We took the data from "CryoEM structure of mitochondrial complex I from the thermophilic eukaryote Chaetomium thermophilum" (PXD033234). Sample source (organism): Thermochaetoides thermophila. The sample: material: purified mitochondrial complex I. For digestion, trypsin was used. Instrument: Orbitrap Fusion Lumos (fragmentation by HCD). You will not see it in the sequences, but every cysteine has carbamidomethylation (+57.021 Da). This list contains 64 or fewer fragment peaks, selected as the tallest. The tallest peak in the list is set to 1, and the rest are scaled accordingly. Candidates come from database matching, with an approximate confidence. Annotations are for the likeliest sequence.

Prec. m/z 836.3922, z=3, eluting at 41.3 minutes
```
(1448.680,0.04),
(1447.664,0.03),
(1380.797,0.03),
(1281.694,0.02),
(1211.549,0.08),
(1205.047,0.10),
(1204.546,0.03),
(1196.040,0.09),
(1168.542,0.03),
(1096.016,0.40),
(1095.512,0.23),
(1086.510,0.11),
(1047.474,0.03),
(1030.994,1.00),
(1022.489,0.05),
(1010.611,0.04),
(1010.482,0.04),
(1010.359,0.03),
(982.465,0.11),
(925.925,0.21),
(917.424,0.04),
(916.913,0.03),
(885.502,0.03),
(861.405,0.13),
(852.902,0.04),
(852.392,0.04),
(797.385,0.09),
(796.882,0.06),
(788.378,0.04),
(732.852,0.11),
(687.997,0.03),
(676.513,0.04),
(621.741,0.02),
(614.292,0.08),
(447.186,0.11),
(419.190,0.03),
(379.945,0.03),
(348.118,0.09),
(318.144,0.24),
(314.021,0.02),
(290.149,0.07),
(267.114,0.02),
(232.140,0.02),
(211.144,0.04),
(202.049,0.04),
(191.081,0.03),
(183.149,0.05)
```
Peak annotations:
614.292,y4
1211.549,y9
732.852,y11++ +PR
796.882,y12++ +Q
861.405,y13++ +E
925.925,y14++ +E
982.465,y15++ +L
1030.994,y16++ +P
1095.512,y17++ +E
1204.546,y18++ +W(+31.99)
318.144,b2 +VW(+31.99)
447.186,b3 +E
1447.664,y11-NH3
852.392,y13-H2O++
916.913,y14-H2O++
1086.510,y17-H2O++
1196.040,y18-NH3++
290.149,a2
419.190,a3
183.149,internal PL-CO
211.144,internal PL
348.118,internal W(+31.99)E
797.385,y12++ M+1
1096.016,y17++ M+1
1448.680,y11-NH3 M+1
Shortlist:
- VW(+31.99)EPLEEQPRPGQWEYFER 0.90
Modified residues: dioxidation on W2
Precursor error: -0.2 ppm
Cleavages seen: 10 of 18
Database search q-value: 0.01
From protein: NADH-ubiquinone oxidoreductase-like protein (CTHT_0029890, G0S8H4)
Location: 241-259
Taxon: Chaetomium thermophilum